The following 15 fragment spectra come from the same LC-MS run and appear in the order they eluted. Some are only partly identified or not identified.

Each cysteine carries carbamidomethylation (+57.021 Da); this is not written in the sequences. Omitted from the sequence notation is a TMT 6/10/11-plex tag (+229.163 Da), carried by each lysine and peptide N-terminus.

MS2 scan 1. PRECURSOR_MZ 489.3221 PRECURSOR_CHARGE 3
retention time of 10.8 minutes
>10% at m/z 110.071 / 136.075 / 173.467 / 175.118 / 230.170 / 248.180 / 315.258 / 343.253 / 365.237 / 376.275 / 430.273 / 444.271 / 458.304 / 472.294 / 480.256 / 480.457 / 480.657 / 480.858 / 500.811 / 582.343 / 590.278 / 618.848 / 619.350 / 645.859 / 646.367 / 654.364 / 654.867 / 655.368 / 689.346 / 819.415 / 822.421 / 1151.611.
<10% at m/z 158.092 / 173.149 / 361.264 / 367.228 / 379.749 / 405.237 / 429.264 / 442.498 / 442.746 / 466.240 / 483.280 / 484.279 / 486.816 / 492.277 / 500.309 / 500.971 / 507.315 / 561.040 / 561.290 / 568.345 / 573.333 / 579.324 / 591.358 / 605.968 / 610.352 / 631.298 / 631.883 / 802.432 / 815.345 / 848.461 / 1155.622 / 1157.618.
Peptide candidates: not identified

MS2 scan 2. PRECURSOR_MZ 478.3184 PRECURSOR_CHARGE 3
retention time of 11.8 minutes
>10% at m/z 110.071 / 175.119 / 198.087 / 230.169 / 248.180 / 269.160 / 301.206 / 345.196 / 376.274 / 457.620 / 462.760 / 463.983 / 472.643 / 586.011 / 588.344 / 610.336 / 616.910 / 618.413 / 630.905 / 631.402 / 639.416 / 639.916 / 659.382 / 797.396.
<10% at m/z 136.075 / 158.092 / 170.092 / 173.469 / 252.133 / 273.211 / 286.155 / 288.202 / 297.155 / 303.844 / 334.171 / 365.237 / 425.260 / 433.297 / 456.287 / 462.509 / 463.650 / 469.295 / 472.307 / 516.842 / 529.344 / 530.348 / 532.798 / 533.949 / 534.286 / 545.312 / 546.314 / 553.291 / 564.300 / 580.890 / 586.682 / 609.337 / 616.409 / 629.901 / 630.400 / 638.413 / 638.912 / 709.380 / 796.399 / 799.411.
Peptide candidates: unidentified

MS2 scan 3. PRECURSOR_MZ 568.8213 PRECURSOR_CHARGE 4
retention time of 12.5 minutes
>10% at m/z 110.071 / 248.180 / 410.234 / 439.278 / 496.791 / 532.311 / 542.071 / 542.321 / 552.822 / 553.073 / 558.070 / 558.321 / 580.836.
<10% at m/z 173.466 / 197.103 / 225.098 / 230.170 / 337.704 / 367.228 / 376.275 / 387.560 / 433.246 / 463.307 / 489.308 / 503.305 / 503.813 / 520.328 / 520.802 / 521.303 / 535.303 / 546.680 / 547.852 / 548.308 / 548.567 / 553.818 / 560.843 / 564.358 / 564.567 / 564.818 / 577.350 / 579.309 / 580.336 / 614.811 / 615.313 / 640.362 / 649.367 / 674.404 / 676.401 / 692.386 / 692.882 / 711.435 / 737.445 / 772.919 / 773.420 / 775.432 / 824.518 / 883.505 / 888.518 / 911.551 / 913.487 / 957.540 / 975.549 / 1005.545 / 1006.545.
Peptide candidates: not identified

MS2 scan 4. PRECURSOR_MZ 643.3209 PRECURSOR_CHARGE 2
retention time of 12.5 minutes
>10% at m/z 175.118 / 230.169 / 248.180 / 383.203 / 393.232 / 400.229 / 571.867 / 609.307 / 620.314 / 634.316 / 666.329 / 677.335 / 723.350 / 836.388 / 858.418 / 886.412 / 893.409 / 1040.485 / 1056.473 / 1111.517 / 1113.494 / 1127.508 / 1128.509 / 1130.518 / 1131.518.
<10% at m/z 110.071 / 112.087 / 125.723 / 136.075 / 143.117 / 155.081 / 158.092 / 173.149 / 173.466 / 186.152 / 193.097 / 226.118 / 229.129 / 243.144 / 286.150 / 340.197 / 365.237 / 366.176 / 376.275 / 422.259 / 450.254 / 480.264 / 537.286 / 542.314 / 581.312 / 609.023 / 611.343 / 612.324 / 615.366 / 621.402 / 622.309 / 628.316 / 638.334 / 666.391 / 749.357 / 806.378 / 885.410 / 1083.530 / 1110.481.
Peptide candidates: not identified

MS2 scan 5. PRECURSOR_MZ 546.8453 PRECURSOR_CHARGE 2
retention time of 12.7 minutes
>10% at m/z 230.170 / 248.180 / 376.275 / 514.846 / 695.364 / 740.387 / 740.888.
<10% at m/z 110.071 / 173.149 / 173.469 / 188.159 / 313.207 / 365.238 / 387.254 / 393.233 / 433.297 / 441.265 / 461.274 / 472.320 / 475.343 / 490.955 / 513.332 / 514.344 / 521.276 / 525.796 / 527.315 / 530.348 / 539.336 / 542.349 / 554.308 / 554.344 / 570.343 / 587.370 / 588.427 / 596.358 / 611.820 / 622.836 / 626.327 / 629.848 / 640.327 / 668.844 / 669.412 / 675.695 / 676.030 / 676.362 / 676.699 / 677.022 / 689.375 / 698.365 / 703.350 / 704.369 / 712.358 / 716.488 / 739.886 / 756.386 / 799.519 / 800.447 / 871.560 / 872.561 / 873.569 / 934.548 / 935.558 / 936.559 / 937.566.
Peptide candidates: no reliable match

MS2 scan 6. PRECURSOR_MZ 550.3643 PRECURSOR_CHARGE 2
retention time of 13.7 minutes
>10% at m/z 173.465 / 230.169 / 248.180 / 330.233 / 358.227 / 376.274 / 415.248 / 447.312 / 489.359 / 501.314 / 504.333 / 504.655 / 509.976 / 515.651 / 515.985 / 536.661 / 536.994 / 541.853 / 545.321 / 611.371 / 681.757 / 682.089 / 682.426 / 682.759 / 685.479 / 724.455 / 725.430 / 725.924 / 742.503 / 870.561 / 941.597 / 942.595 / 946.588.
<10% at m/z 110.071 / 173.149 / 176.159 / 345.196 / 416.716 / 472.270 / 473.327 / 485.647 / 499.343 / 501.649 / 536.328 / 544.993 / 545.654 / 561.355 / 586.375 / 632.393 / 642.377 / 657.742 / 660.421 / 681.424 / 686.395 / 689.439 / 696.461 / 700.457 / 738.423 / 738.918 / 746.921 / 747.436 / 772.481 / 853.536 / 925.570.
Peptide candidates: unidentified

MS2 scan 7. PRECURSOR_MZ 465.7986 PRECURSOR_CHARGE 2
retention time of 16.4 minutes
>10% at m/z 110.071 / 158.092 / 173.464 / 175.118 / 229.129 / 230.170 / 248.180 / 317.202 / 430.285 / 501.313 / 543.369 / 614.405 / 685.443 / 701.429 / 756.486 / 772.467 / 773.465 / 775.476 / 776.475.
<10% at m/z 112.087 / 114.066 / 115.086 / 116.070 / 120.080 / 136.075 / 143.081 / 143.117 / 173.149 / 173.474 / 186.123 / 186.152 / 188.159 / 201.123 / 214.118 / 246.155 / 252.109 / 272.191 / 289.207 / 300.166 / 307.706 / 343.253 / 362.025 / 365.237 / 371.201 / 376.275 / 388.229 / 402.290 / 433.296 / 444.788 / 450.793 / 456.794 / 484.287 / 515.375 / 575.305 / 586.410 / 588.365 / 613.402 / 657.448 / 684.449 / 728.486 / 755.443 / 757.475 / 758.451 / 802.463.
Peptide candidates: {"SLLAAAR": 0.85}
Theoretical neutral mass: 929.5861 Da | Explained intensity: 56% | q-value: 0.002
Ions assigned:
- 614.405: b4+
- 685.443: b5+
- 175.118: y1+
- 543.369: b3+
- 230.170: whole tag
- 430.285: b2+
- 158.092: y1-NH3+
- 756.486: b6+
- 229.129: y2-NH3+
- 317.202: b1+
- 501.313: y5+
- 300.166: y3-NH3+
- 388.229: y4+
- 456.794: parent-H2O++
- 112.087: Imm-R-NH3
- 657.448: a5+
- 402.290: a2+
- 289.207: a1+
- 115.086: int(AA-CO)
- 515.375: a3+
- 586.410: a4+
- 371.201: y4-NH3+
- 143.081: int(AA)
- 246.155: y2+
- 728.486: a6+
- 484.287: y5-NH3+
- 214.118: int(AAA)

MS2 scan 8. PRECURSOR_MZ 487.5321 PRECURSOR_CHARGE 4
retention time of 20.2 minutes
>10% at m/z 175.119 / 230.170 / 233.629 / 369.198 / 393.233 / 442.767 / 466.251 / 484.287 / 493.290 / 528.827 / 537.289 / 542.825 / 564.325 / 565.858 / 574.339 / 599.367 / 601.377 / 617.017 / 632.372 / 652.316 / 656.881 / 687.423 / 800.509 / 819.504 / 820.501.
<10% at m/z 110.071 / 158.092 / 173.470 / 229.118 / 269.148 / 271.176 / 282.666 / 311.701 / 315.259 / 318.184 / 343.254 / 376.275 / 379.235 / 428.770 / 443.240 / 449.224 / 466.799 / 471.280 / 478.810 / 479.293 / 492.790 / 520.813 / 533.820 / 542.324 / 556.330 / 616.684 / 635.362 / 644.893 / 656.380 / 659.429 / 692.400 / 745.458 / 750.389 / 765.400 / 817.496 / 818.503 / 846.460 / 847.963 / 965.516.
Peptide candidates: no reliable match

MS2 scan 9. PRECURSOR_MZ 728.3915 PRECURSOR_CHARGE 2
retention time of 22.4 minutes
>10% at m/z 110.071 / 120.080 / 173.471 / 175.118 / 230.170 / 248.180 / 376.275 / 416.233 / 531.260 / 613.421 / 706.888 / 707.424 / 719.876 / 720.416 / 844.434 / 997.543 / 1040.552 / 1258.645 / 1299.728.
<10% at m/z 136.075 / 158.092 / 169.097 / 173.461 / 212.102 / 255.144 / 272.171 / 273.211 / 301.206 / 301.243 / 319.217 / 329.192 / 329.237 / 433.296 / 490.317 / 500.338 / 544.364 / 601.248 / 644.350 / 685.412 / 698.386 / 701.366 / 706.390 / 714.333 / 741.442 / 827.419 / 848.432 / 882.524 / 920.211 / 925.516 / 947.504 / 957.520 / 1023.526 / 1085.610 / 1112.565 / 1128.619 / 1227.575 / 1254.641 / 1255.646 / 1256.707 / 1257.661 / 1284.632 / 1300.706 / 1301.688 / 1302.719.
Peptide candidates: no reliable match

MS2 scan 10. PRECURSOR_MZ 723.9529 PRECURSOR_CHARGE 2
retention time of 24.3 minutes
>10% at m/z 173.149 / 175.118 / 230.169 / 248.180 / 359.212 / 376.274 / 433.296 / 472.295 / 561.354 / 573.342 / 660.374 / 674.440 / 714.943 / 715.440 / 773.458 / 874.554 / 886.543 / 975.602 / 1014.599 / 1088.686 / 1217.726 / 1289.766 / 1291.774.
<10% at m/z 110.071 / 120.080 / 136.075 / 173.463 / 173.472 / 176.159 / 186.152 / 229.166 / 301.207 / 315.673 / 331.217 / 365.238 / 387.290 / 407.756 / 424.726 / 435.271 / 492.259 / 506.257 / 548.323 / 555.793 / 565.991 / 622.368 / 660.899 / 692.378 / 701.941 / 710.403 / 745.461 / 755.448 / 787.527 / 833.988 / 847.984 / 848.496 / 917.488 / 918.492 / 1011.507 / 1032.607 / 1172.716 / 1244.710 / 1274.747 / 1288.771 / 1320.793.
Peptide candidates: {"EISSVLRGK": 0.45}
Ions assigned:
- 230.169: whole tag
- 359.212: b1+
- 433.296: y2+
- 975.602: y7+
- 472.295: b2+
- 715.440: parent-NH3++
- 1088.686: y8+
- 714.943: parent-H2O++
- 376.274: y1+
- 331.217: a1+

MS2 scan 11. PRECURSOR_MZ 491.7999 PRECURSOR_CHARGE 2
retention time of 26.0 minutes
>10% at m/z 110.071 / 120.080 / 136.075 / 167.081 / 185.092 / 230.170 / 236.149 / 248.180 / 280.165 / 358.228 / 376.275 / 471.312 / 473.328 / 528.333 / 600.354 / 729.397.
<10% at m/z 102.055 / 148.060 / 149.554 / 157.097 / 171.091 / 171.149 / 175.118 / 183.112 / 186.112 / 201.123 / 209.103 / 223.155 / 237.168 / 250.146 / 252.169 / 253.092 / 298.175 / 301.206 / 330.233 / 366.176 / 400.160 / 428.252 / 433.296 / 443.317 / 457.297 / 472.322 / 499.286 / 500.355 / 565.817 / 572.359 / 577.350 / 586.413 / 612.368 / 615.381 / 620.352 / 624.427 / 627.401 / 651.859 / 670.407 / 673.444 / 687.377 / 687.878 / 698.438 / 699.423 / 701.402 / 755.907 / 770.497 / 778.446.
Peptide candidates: unknown

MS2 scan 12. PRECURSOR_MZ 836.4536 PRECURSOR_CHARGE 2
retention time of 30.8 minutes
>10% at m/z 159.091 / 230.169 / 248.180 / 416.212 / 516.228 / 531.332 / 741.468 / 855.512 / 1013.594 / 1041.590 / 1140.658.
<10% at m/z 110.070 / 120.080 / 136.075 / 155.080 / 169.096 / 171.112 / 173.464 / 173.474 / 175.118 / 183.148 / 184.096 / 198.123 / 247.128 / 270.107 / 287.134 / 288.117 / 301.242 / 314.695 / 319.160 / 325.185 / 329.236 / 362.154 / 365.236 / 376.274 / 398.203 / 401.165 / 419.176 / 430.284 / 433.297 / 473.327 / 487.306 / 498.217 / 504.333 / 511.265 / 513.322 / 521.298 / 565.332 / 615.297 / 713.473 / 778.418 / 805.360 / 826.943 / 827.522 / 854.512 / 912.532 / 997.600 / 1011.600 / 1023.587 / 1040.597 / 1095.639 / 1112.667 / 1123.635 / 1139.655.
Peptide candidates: unknown

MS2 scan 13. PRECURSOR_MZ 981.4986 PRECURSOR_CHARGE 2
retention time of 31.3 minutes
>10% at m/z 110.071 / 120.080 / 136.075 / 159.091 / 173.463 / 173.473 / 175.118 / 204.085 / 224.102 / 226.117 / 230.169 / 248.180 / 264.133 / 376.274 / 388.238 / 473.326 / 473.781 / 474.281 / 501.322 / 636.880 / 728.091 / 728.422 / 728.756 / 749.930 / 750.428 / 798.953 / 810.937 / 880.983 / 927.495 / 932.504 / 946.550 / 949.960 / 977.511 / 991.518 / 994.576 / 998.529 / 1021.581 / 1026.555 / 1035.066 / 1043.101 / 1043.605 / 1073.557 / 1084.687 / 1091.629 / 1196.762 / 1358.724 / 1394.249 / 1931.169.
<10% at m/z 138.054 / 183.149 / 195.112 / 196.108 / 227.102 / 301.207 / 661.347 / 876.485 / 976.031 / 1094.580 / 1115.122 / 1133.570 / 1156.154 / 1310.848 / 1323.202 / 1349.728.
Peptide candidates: unidentified

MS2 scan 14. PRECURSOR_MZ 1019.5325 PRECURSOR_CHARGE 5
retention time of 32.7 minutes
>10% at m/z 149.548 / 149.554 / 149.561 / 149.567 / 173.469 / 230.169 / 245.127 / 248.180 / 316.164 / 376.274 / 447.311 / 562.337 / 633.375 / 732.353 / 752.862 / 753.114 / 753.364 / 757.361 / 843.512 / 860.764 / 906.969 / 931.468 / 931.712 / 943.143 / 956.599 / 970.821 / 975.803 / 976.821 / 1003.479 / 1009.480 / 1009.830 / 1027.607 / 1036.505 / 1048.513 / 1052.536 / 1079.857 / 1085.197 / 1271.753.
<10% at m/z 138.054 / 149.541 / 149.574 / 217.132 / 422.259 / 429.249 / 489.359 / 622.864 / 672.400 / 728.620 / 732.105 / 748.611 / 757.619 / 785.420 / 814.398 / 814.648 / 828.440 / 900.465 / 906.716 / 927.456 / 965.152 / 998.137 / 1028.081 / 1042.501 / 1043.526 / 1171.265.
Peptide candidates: not identified

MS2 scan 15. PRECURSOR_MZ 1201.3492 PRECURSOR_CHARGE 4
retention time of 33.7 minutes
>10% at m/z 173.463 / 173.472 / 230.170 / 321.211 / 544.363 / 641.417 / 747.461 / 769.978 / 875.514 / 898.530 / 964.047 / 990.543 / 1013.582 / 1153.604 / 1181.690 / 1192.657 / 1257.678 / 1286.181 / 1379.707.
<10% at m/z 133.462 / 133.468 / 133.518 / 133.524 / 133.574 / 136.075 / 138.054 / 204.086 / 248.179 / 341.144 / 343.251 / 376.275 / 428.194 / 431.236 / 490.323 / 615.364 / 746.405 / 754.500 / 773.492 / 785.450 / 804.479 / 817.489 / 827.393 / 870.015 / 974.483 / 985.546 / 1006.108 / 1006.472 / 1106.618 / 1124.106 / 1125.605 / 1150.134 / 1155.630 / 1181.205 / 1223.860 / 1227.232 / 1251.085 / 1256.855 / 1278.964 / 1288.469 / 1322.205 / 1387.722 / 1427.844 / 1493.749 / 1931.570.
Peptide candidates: no peptide assigned

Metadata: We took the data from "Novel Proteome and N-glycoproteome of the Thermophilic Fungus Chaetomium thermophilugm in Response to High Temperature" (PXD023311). Sample: Thermochaetoides thermophila. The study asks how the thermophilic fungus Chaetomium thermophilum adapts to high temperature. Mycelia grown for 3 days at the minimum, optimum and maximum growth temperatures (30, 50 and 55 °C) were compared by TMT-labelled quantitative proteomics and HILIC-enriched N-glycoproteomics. Sample details: strain: CGMCC 3.17990; material: mycelium; medium: CCM medium; time: 3 days growth; temperature: 30, 50 and 55 °C mixed in one TMT set; fraction: 14. Enzyme used for proteolysis: trypsin. These are HCD spectra acquired on Q Exactive Plus.